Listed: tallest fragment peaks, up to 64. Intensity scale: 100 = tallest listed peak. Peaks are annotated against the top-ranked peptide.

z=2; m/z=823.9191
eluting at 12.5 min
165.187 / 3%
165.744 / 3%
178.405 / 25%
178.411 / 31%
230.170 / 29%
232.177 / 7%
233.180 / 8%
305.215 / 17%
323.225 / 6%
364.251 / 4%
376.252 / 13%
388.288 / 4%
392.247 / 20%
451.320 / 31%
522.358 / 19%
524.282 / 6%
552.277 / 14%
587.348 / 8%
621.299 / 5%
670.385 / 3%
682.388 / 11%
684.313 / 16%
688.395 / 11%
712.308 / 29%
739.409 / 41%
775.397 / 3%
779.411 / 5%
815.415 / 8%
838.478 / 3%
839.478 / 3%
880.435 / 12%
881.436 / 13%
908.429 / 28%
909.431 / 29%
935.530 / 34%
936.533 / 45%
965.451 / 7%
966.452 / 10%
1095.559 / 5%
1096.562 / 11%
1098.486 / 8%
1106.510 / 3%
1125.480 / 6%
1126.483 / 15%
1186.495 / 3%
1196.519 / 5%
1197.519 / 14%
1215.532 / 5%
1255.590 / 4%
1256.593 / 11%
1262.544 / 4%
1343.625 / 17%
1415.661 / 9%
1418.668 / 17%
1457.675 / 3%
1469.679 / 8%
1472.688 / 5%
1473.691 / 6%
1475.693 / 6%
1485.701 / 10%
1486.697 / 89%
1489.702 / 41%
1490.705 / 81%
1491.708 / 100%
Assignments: 451.320 (y1) | 522.358 (y2) | 682.388 (y3) | 739.409 (y4) | 838.478 (y5) | 935.530 (y6) | 1095.559 (y7) | 1255.590 (y8) | 392.247 (b1) | 552.277 (b2) | 712.308 (b3) | 908.429 (b5) | 965.451 (b6) | 1125.480 (b7) | 1196.519 (b8) | 364.251 (a1) | 524.282 (a2) | 684.313 (a3) | 880.435 (a5) | 305.215 (tag ion) | 909.431 (b5 iso1)
Proposed peptide: [+304.2071]-SC[+57.0215]C[+57.0215]PVGC[+57.0215]AK[+304.2071] 99%
Precursor error: +0.1 ppm | Share of listed intensity explained: 33%

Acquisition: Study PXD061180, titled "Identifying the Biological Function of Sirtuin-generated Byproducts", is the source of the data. The sample under study is from Homo sapiens. Experimental condition: strain: HCT116; material: cell lysate; extract: soluble fraction after 48-58 °C heat gradient; multiplexed treatments: water control, O-acetyl-ADP-ribose, ADP-ribose, nicotinamide, NAD, AMP (1 mM each). For digestion, trypsin was used. The peptide ions were fragmented by HCD; the mass spectrometer was Orbitrap Fusion Lumos.